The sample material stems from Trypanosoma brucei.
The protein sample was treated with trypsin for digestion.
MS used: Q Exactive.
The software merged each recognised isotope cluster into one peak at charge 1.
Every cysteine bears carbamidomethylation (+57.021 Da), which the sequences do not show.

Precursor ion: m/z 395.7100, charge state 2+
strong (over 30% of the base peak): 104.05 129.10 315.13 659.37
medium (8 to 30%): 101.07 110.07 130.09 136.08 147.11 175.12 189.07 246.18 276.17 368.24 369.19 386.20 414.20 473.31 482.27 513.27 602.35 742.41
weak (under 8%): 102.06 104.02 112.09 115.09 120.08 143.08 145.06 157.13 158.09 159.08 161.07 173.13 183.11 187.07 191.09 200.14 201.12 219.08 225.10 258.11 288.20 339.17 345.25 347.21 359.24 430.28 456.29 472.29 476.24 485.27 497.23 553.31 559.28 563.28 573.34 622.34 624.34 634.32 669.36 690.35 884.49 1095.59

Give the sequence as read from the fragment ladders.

Neutral precursor mass: 789.405 Da, from m/z 395.7100 at charge 2+.

y series, C-terminal end first, starting from the mass of water plus a proton (19.018):
y1 147.11: +128.09 = K
y2 246.18: +99.07 = V
y3 345.25: +99.07 = V
y4 473.31: +128.06 = Q
y5 602.35: +129.04 = E
y6 659.37: +57.02 = G
From the last y ion to the intact peptide (MH+): 131.04 = M

Result: MGEQVVK, 789.405 Da (calculated).

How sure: secure
Fragment assignments: {"imm. Q": 101.07, "imm. E": 102.06, "imm. M": 104.05, "y1-H2O": 129.10, "y1-NH3": 130.09, "y1": 147.11, "internal GE-CO": 159.08, "a2": 161.07, "internal GE": 187.07, "b2": 189.07, "y2": 246.18, "internal EQ": 258.11, "internal GEQ": 315.13, "y3": 345.25, "internal GEQV": 414.20, "y4-NH3": 456.29, "y4": 473.31, "y5": 602.35, "y6": 659.37}